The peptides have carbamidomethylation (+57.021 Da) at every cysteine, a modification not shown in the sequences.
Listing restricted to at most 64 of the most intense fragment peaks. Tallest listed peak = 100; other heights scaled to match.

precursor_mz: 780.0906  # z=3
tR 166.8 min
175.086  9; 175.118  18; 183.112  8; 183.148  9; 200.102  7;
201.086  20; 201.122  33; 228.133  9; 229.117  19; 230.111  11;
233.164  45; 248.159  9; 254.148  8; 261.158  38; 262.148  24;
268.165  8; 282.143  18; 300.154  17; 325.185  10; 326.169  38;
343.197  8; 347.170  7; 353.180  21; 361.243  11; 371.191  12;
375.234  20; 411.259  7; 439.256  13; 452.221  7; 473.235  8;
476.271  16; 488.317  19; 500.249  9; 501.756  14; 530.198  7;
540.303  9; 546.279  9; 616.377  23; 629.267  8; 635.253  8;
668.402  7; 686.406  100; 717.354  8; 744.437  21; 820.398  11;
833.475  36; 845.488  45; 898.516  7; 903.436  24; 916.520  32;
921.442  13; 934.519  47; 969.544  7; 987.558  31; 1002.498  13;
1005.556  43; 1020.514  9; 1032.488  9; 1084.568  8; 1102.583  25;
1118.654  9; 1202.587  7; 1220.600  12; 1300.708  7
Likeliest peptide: FLLSGCAATVAELATFPLDLTK
How sure: 90%
Molecular formula: C107H172N24O32S
Matched intensity: 51%
Bond coverage: 12 of 21
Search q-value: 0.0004
From protein: Mitochondrial uncoupling protein 4 (Slc25a27, Q9D6D0)
Position in protein: 22-43
Organism: Mus musculus
Neutral mass: 2337.250 Da
Marked peaks:
248.159: y2 +TK
361.243: y3 +L
476.271: y4 +D
686.406: y6 +PL
833.475: y7 +F
934.519: y8 +T
1005.556: y9 +A
261.158: b2 +FL
820.398: b8
921.442: b9 +T
1020.514: b10 +V
1220.600: b12 +AE
1300.708: y12-H2O
903.436: b9-H2O
1002.498: b10-H2O
1202.587: b12-H2O
233.164: a2
183.112: LS-H2O internal
201.086: AE internal
201.122: LS internal
326.169: PLD internal
343.197: AATV internal
439.256: PLDL internal
473.235: FPLD internal
540.303: PLDLT internal
Probably co-isolated: EVAAFAQFGSDLDAATQQLLSR (3+, m/z 780.06): y1 175.118, b2 229.117, y2 262.148, b3 300.154, b4 371.191, y3 375.234, y4 488.317, y5 616.377, b7 717.354, y6 744.437, y8 916.520, y9 987.558, y10 1102.583

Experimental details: The sample was taken from Mus musculus. Sample details: genotype: wild type. Peptides were generated by digestion with trypsin. Fragment spectra were generated by HCD and measured on Q Exactive Plus.